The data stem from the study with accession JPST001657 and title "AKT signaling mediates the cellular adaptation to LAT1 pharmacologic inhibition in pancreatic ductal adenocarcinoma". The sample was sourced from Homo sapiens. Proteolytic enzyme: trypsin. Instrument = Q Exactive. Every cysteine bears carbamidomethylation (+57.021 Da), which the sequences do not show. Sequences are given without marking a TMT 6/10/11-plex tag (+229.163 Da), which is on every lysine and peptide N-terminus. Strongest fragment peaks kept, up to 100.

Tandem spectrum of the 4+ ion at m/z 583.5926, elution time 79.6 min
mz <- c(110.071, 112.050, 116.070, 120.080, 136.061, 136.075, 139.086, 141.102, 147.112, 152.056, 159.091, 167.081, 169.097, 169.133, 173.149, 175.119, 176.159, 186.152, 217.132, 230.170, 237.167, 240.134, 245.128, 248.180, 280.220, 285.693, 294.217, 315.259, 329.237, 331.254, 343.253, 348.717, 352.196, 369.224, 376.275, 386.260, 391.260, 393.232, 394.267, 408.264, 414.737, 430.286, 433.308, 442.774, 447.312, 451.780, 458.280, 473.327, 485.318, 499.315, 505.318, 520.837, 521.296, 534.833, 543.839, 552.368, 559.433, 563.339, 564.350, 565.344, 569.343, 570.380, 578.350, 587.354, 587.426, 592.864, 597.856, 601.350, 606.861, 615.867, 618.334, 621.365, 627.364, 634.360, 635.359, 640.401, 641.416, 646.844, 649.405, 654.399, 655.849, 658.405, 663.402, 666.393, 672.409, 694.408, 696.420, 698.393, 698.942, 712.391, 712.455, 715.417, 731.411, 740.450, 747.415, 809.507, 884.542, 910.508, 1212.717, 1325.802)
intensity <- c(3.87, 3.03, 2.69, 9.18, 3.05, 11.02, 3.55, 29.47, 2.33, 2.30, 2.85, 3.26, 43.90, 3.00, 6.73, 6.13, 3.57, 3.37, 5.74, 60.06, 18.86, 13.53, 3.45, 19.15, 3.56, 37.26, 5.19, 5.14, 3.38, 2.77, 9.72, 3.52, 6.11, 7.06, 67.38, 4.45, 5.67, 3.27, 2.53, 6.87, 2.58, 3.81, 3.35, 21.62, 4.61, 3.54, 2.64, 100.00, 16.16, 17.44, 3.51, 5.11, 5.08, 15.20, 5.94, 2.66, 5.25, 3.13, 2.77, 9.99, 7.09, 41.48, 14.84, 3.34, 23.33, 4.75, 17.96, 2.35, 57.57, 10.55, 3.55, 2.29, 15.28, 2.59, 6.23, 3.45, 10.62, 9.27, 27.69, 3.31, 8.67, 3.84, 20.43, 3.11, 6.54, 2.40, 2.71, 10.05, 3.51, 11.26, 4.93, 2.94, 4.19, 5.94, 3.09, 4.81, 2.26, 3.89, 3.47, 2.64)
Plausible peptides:
1. KPMS[Phospho]LASGLVPAAPPK	0.98
Precursor error: +0.3 ppm
Cleavages seen: 10 of 15
Source protein: Microtubule-associated protein 4 (MAP4, P27816)
Taxon: Homo sapiens
Observed mass: 2330.341 Da
Residues whose order the peaks leave open: P2-M3, S4-G8
Peaks accounted for: internal-PA-28 at 141.102 | internal-PA at 169.097 | whole tag at 230.170 | y2^2+ at 237.167 | internal-PAA at 240.134 | y3^2+ at 285.693 | b1^2+ at 294.217 | y1 at 376.275 | b3^2+ at 408.264 | b4-98^2+ at 442.774 | y2 at 473.327 | b5-98^2+ at 499.315 | b6-98^2+ at 534.833 | y3-18 at 552.368 | a1 at 559.433 | y3 at 570.380 | b7-98^2+ at 578.350 | b1 at 587.426 | b8-98^2+ at 606.861 | b7-18^2+ at 618.334 | y4 at 641.416 | b8-18^2+ at 646.844 | b8^2+ at 655.849 | b9-98^2+ at 663.402 | b9^2+ at 712.391 | y5 at 712.455 | y6 at 809.507 | b4-98 at 884.542 | b8-98 at 1212.717 | b9-98 at 1325.802